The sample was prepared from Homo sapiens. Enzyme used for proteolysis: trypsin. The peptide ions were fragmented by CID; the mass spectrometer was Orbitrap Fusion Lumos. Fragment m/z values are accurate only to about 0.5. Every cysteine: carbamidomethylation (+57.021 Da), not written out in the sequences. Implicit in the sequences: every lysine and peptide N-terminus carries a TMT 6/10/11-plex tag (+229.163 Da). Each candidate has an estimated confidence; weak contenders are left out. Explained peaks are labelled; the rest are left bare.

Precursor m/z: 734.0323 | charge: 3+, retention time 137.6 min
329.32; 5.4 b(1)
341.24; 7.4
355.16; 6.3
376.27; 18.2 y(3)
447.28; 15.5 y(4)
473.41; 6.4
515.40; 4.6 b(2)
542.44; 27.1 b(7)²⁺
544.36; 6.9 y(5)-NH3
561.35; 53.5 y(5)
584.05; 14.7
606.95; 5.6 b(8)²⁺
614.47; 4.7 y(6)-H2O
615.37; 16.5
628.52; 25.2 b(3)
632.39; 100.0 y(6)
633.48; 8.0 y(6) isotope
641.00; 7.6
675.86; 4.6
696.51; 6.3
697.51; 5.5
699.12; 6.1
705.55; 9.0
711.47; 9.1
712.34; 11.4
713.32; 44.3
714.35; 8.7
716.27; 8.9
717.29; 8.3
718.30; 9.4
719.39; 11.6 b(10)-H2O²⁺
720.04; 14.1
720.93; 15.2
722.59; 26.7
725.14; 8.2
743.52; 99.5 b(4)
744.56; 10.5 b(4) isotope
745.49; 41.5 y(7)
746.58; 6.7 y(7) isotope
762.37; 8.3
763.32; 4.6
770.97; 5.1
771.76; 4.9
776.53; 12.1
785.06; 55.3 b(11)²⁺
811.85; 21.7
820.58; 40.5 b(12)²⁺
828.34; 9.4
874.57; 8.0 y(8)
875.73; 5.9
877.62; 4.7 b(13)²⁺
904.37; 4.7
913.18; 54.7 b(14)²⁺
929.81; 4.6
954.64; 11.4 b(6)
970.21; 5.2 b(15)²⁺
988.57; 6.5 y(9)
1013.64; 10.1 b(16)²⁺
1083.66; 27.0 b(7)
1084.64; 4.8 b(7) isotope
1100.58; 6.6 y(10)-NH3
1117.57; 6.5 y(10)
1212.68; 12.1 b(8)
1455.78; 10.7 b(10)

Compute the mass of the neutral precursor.
Taking the proton mass 1.00728 off the m/z and then multiplying by 3 gives 2199.075 Da.

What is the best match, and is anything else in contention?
{"VWLDPNET[Formyl]NEIANANSR": "90%"}

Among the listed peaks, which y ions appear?
y3, y4, y5, y6, y7, y8, y9 and y10.